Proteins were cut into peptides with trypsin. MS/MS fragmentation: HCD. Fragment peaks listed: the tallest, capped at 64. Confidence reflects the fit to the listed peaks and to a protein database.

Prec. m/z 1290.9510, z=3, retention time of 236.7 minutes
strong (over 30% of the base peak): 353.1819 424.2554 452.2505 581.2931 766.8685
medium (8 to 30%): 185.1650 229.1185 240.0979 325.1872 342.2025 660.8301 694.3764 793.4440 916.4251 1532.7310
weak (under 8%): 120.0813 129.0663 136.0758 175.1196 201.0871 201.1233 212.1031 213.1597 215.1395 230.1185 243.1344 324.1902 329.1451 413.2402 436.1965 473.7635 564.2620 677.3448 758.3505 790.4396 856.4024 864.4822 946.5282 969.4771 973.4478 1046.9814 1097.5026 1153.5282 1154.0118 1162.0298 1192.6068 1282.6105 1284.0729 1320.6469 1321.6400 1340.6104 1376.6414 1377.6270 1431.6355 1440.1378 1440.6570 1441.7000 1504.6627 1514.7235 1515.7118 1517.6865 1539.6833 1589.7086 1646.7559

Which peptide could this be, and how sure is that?
(pyro)-QQLVELVAEQADLEQTFNPSDPDC(cam)VDRLLQC(cam)TR
Confidence: 0.99

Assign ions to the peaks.
175.1196  y1
436.1965  y3
564.2620  y4
677.3448  y5
946.5282  y7
473.7635  y7^2
1320.6469  y10
660.8301  y10^2
1532.7310  y12
766.8685  y12^2
916.4251  y15^2
973.4478  y16^2
1046.9814  y17^2
1097.5026  y18^2
1282.6105  y21^2
1539.6833  y26^2
240.0979  b2
353.1819  b3
452.2505  b4
581.2931  b5
694.3764  b6
793.4440  b7
864.4822  b8
1192.6068  b11
1514.7235  y12-H2O
1515.7118  y12-NH3
758.3505  y12-NH3^2
212.1031  a2
325.1872  a3
424.2554  a4
185.1650  int. LV-CO
201.0871  int. AE
201.1233  int. VE-CO
213.1597  int. LV
215.1395  int. EL-CO
229.1185  int. VE
243.1344  int. EL
324.1902  int. LVE-H2O
329.1451  int. AEQ
342.2025  int. LVE
413.2402  int. ELVA
120.0813  imm(F)
1321.6400  y10 iso1